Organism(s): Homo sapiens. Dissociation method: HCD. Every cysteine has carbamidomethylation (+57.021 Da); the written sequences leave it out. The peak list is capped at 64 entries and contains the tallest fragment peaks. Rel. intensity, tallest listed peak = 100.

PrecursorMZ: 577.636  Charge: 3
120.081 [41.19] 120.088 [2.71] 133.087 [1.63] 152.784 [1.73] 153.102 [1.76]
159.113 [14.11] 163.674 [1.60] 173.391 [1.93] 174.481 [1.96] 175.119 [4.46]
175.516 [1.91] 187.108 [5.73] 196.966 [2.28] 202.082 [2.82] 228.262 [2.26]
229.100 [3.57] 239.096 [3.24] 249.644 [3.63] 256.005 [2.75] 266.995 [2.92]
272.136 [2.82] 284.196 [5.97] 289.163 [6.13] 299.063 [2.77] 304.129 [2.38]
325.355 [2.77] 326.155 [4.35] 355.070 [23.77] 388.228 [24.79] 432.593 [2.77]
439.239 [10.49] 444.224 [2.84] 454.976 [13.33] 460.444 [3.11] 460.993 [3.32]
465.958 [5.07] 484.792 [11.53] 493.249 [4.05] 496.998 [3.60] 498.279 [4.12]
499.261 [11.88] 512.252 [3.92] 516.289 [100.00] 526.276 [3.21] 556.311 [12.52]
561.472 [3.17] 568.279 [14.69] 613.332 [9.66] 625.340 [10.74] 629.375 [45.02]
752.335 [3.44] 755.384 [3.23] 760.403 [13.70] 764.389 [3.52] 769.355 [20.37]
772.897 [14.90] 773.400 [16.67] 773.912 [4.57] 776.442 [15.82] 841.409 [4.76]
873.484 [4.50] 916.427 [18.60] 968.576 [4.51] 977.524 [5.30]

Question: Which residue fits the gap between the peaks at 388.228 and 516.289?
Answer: The residue matching the gap of 128.061 is glutamine (Q), residue mass 128.059.

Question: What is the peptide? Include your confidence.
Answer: VSPPMLESNFIQVNR (confident, 99%)

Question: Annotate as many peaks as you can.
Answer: 120.081 immonium F; 159.113 a2; 175.119 y1; 187.108 b2; 202.082 SN internal; 229.100 PM internal; 272.136 y2-NH3; 289.163 y2; 326.155 PPM internal; 388.228 y3; 439.239 PPML internal; 498.279 y4-H2O; 499.261 y4-NH3; 512.252 b5; 516.289 y4; 568.279 PPMLE internal; 625.340 b6; 629.375 y5; 764.389 y13-NH3++; 772.897 y13++; 773.400 y13++ iso1; 776.442 y6; 841.409 b8; 977.524 y8

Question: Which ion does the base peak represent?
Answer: The identity of the m/z 516.289 peak is y4: the last 4 residues (QVNR), charge 1+.